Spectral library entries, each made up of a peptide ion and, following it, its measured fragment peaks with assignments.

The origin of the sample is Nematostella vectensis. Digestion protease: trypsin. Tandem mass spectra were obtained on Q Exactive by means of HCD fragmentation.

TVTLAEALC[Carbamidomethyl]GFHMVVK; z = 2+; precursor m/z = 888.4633
[126.055,10.2]
[129.102,54.6] <y1-H2O>
[130.086,23.2] <y1-NH3>
[136.075,21.0]
[138.055,48.7]
[147.113,43.4] <y1>
[159.092,26.2]
[165.102,10.3]
[168.065,12.0]
[173.129,100.0] <a2>
[175.119,45.1]
[183.149,11.1]
[187.144,35.7] <int TL-CO>
[201.087,10.3] <int AE>
[201.123,84.2] <b2>
[204.087,24.6]
[215.139,41.2] <int TL>
[246.181,36.3] <y2>
[274.121,10.9] <int LC[Carbamidomethyl]>
[274.187,10.5]
[284.160,80.6] <b3-H2O>
[286.177,11.9] <int TLA>
[302.170,86.9] <b3>
[308.106,9.0]
[345.248,11.5] <y3>
[362.134,10.5]
[369.252,9.6]
[397.247,50.2] <b4-H2O>
[468.285,23.8] <b5-H2O>
[469.281,9.0]
[476.291,28.9] <y4>
[581.316,9.2]
[597.323,25.1] <b6-H2O>
[613.349,31.2] <y5>
[668.363,23.5] <b7-H2O>
[681.340,23.6] <y12^2>
[732.292,9.8]
[737.879,10.1] <y13^2>
[738.380,19.4]
[788.400,35.7] <y14^2>
[817.449,46.6] <y7>
[818.438,20.2]
[870.241,11.7]
[911.984,9.4]
[916.429,11.8]
[943.551,21.0]
[977.471,97.5] <y8>
[998.481,19.5]
[1090.555,53.8] <y9>
[1116.496,10.4]
[1144.546,12.0]
[1161.585,77.7] <y10>
[1215.562,11.6]
[1272.618,12.0] <y11-H2O>
[1290.636,90.9] <y11>
[1330.661,11.5]
[1331.671,19.8]
[1332.709,36.2]
[1333.694,9.3]
[1361.673,90.3] <y12>
[1474.773,9.9] <y13>
[1475.755,11.5]
[1530.731,10.9] <b14>
[1575.798,10.6] <y14>
Estimated confidence: near certain, 99%

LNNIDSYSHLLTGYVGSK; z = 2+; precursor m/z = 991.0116
[136.076,13.2] <imm Y>
[147.113,24.9] <y1>
[155.081,13.2]
[155.118,15.5]
[169.134,100.0]
[171.113,13.0]
[197.128,17.0]
[219.116,21.1]
[226.119,22.3]
[226.155,16.9]
[228.134,32.2] <b2>
[247.110,20.6]
[254.149,27.1]
[258.110,14.2]
[261.156,15.3]
[268.166,33.3]
[284.160,17.6]
[291.166,32.9] <y3>
[317.219,41.5]
[318.112,12.8]
[339.239,42.6]
[342.177,37.7] <b3>
[343.162,15.7] <int NID>
[367.234,17.8]
[376.155,20.8]
[390.232,22.4] <y4>
[403.199,14.3]
[415.227,13.0]
[533.295,53.9]
[602.314,33.6]
[610.318,18.6] <y6>
[632.362,41.5]
[638.343,31.9]
[674.287,18.2]
[711.365,15.7] <y7>
[773.352,28.4]
[796.385,19.6] <b14^2>
[824.449,22.0] <y8>
[832.481,44.3]
[877.439,16.9] <y16^2>
[886.431,13.1]
[906.462,70.5]
[909.475,42.6]
[934.971,17.1]
[935.473,21.3]
[937.547,22.4]
[982.496,31.9] <prec-NH3^2>
[982.985,26.0]
[995.547,34.5]
[1072.542,65.4]
[1074.571,21.1]
[1123.598,32.5]
[1161.632,16.9] <y11>
[1185.633,23.3]
[1191.611,13.0]
[1286.653,48.5]
[1406.703,14.2]
[1411.729,16.3] <y13>
[1433.707,13.1]
[1471.740,26.5]
[1526.763,24.9] <y14>
[1527.746,19.3]
[1528.765,61.5]
[1615.798,75.5]
Estimated confidence: very likely, 90%

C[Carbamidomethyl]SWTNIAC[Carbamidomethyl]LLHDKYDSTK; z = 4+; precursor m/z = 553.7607
[155.118,14.6]
[159.092,26.3] <y3-H2O^2>
[183.113,23.4]
[193.097,6.1]
[200.139,100.0]
[204.134,7.2]
[220.076,10.3] <a2>
[221.092,14.7]
[228.135,27.2]
[230.150,8.6] <y2-H2O>
[232.075,12.3]
[234.145,11.7]
[246.127,20.3]
[248.069,12.0] <b2>
[248.160,8.0] <y2>
[249.160,34.2]
[253.093,6.2]
[254.150,9.1]
[274.121,15.4]
[277.154,7.5]
[320.159,5.3]
[335.193,12.9] <y3>
[345.159,11.8] <int IAC[Carbamidomethyl]>
[359.153,11.9]
[376.183,5.9]
[388.130,6.4]
[390.238,12.9]
[391.195,10.5]
[392.182,8.8]
[416.138,9.0] <b3-H2O>
[434.149,13.2] <b3>
[489.266,8.4]
[497.234,20.6] <y8^2>
[502.273,6.3]
[503.318,12.7]
[517.185,14.4] <b4-H2O>
[535.196,7.4] <b4>
[602.392,14.4]
[605.354,9.6]
[610.321,19.2] <y10^2>
[613.292,5.8]
[631.228,21.7] <b5-H2O>
[632.221,6.3]
[649.240,22.5] <b5>
[670.896,9.1]
[681.328,7.6] <y11-H2O^2>
[681.827,11.9] <y11-NH3^2>
[690.334,66.5] <y11^2>
[696.319,9.6]
[715.432,7.5]
[717.417,31.7]
[725.853,56.2] <y12^2>
[741.379,11.4] <y6>
[748.942,6.9]
[762.327,5.5] <b6>
[782.895,5.4]
[830.460,28.6]
[856.406,18.4] <y7>
[869.518,19.5]
[880.476,100.0]
[993.455,24.2] <y8>
[1003.547,10.2]
[1106.547,12.9] <y9>
[1116.521,6.9]
Estimated confidence: near certain, 99%